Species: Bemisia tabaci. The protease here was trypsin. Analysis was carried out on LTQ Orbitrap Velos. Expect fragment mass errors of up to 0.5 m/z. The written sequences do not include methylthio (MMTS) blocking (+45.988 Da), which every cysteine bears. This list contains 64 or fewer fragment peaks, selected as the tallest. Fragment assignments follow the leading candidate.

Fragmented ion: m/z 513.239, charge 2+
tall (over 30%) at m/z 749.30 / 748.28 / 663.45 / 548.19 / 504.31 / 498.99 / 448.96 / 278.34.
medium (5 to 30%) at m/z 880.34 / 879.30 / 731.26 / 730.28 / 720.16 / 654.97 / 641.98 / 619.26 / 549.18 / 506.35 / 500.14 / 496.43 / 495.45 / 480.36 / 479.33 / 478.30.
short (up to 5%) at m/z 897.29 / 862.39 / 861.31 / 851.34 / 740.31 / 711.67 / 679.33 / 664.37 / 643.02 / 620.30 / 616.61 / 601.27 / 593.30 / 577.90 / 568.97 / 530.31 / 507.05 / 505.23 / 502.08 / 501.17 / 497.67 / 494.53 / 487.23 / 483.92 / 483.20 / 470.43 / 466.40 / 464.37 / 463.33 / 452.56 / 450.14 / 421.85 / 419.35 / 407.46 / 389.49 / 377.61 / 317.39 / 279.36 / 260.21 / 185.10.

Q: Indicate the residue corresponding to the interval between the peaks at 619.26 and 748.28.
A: Gap of 129.02 observed, consistent with residue mass 129.04 for glutamate (E).

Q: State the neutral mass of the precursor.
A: Neutral mass = 2 × (m/z − 1.00728) = 1024.463 Da.

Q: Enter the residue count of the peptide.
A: Peptide length = 8 residues.

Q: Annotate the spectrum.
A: y2-18 at 260.21, y7^2 at 448.96, y4 at 478.30, y4 isotope at 479.33, precursor-18^2 at 504.31, b4 at 548.19, b4 isotope at 549.18, b5-18 at 601.27, b5 at 619.26, b5 isotope at 620.30, b6-18 at 730.28, y6 at 740.31, b6 at 748.28, b6 isotope at 749.30, a7 at 851.34, b7-18 at 861.31, b7-17 at 862.39, b7 at 879.30, b7 isotope at 880.34

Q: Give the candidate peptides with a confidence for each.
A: ERFDAEMK (99%)

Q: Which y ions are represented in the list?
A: y4, y6 and y7.

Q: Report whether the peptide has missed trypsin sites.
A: 1 found, after R2.

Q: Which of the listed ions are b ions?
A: b4, b5, b6 and b7.

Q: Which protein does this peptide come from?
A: SHSP domain-containing protein (BEMITA_LOCUS8187, A0A9P0F2N6), residues 28 to 35.